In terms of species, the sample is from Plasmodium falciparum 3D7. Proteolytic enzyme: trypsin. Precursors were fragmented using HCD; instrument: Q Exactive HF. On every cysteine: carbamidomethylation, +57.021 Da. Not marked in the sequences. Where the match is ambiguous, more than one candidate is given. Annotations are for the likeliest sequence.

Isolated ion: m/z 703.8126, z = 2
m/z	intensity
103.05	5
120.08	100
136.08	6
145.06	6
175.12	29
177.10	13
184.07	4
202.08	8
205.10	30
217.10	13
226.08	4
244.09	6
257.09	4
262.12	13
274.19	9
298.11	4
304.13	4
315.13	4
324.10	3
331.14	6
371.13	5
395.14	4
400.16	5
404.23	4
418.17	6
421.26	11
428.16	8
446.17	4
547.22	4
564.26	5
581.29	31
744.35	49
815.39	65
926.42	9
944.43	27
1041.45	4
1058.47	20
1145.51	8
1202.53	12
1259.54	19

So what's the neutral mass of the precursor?
In daltons, 1405.611, from (m/z − 1.00728) × 2.

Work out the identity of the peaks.
175.12: y1 +R
274.19: y2 +V
421.26: y3 +F
581.29: y4 +C
744.35: y5 +Y
815.39: y6 +A
944.43: y7 +E
1058.47: y8 +N
1145.51: y9 +S
1202.53: y10 +G
1259.54: y11 +G
205.10: b2 +FG
262.12: b3 +G
404.23: y3-NH3
564.26: y4-NH3
926.42: y7-H2O
1041.45: y8-NH3
331.14: b4-H2O
446.17: b5-NH3
177.10: a2
145.06: int(GS)
184.07: int(SN-H2O)
202.08: int(SN)
226.08: int(NE-H2O)
244.09: int(NE)
315.13: int(NEA)
324.10: int(YC)
395.14: int(AYC)
120.08: Imm-F
136.08: Imm-Y

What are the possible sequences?
FGGSNEAYCFVR - 0.99

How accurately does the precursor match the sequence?
The calculated m/z equals 703.8115; accordingly, the error equals +1.5 ppm.

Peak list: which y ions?
y1, y2, y3, y4, y5, y6, y7, y8, y9, y10 and y11.

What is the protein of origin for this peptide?
L-dopachrome isomerase (PF3D7_1229400, Q8I5C5), residues 51 to 62.